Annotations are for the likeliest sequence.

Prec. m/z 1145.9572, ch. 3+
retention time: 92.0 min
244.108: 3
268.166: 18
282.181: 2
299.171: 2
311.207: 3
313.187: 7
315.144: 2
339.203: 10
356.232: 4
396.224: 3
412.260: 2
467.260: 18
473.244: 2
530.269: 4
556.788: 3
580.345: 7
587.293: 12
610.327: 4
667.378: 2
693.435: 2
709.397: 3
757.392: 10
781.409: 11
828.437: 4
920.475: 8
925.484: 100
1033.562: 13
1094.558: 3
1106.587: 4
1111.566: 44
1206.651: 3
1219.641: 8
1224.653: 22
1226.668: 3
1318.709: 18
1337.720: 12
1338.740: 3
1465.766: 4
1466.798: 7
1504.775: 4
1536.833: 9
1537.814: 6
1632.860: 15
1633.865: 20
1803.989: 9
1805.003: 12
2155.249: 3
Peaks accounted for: 473.244 (y(5)), 530.269 (y(6) +G), 587.293 (y(7) +G), 757.392 (y(9) +GL), 828.437 (y(10) +A), 925.484 (y(11) +P), 1111.566 (y(12) +W), 1224.653 (y(13) +L), 1337.720 (y(14) +L), 1465.766 (y(15) +Q), 1536.833 (y(16) +A), 1803.989 (y(19) +PAV), 282.181 (b(3) +LPA), 709.397 (b(7)), 920.475 (b(10) +PGG), 1033.562 (b(11) +L), 1219.641 (b(12) +W), 1318.709 (b(13) +V), 1504.775 (b(14) +W), 1632.860 (b(16) +GA), 1094.558 (y(12)-NH3), 1206.651 (y(13)-H2O), 244.108 (int. WG), 268.166 (int. PAV), 299.171 (int. VAQ), 313.187 (int. AQL), 315.144 (int. WGA), 339.203 (int. APAV), 396.224 (int. PAGLG), 467.260 (int. PAVAQ), 580.345 (int. PAVAQL), 1633.865 (b(16) isotope), 1805.003 (y(19) isotope)
Top candidate: LPALEQGPGGLWVWGAPAVAQLLWPAGLGGPGGSR
Chance of being right: 99%
Other possibilities: none
Modified residues: none | Elemental formula: C161H243N43O41 | Theoretical neutral mass: 3434.8252 Da | Precursor mass error: +7.2 ppm | Intensity explained: 88% | Bond coverage: 19 of 34 | Protein: Valine--tRNA ligase (Vars1, Q9Z1Q9) | Taxon: Mus musculus

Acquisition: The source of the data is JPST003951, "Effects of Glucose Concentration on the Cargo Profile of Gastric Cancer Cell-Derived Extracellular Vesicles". The biological source of the sample is Mus musculus. Sample conditions: strain: GAN-KP gastric cancer cells; material: extracellular vesicles from conditioned medium. Enzyme used for proteolysis: trypsin. What were the spectra measured on? Q Exactive.